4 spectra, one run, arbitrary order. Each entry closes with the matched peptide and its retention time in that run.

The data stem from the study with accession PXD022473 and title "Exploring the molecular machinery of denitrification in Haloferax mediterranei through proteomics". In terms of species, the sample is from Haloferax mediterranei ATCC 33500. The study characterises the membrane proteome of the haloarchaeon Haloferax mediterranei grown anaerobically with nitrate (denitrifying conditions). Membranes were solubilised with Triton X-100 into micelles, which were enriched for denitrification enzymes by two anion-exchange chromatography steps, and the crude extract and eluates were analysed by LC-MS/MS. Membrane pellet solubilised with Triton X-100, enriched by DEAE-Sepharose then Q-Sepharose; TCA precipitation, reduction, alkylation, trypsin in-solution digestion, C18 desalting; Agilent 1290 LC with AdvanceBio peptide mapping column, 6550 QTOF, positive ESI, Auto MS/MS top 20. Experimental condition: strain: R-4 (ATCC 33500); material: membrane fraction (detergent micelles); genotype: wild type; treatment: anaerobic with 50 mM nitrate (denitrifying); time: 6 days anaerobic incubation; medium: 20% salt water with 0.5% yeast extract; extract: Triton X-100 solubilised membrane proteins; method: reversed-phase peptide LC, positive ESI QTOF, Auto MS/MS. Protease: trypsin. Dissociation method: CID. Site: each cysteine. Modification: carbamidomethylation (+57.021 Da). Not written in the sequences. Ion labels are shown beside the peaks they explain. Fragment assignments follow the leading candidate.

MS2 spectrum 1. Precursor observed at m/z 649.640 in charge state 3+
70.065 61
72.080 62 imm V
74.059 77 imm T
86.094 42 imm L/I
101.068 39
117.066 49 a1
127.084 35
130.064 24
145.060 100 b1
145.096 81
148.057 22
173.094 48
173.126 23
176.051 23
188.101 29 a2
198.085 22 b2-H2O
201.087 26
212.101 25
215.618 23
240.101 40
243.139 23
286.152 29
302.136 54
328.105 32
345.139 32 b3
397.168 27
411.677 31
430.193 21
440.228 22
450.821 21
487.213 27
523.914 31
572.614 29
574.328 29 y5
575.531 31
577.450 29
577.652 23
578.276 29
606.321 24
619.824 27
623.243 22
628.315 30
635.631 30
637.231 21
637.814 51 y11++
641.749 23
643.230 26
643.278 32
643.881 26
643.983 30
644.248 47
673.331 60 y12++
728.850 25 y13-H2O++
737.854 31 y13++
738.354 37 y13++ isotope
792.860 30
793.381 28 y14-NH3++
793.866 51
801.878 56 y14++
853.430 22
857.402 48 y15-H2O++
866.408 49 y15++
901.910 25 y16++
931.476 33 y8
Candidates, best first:
1. [+43.0058]-TAEQEADDIVEEAEAKR (highly likely, 85%)
2. other (less likely, 15%)
RT: 74.8 min

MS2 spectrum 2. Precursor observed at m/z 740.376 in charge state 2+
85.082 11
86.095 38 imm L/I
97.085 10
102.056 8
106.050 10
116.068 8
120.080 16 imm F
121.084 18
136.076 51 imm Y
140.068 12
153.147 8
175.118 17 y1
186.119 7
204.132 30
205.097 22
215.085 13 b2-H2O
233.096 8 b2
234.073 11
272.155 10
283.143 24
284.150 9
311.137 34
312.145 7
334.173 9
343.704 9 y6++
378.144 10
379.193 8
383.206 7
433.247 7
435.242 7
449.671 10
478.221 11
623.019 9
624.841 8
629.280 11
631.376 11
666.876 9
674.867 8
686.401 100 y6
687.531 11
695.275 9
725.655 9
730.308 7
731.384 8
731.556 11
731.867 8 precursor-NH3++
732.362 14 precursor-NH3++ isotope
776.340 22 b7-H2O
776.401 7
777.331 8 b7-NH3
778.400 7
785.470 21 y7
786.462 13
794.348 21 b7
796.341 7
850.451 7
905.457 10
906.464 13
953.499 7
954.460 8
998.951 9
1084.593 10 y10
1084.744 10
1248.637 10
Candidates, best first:
1. MTYNGQVPGPFIR (almost certain, 99%)
RT: 65.3 min

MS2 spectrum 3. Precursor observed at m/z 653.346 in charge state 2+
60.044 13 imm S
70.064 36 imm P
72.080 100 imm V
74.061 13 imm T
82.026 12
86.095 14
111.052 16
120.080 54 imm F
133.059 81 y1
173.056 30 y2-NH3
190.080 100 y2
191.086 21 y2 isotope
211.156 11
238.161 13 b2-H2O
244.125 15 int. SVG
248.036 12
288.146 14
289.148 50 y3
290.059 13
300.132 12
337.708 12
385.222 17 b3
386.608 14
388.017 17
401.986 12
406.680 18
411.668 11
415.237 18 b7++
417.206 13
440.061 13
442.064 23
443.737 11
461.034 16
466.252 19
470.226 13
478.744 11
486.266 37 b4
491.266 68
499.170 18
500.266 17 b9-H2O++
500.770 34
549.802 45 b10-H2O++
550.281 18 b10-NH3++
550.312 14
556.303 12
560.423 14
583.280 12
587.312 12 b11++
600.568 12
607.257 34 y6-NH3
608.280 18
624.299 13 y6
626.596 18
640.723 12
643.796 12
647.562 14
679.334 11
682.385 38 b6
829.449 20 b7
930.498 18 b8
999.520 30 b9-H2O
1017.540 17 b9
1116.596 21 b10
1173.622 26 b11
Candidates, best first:
1. RVETPVFTSVGN (almost certain, 99%)
RT: 52.7 min

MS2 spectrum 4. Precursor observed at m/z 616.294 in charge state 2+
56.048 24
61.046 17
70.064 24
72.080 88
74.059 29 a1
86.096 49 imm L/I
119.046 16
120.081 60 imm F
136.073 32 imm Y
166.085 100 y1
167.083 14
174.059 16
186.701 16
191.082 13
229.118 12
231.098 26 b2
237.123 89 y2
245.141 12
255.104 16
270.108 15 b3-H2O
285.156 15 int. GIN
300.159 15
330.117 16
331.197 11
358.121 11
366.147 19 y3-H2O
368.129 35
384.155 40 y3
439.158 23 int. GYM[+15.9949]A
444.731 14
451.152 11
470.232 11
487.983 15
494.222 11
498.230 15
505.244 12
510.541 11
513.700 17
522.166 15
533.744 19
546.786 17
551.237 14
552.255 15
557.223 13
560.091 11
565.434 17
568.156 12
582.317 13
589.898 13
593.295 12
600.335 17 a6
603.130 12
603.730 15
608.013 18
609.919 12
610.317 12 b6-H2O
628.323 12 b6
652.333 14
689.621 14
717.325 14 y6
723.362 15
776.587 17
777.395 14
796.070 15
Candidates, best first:
1. TEGINIGYM[+15.9949]AF (highly likely, 90%)
RT: 76.5 min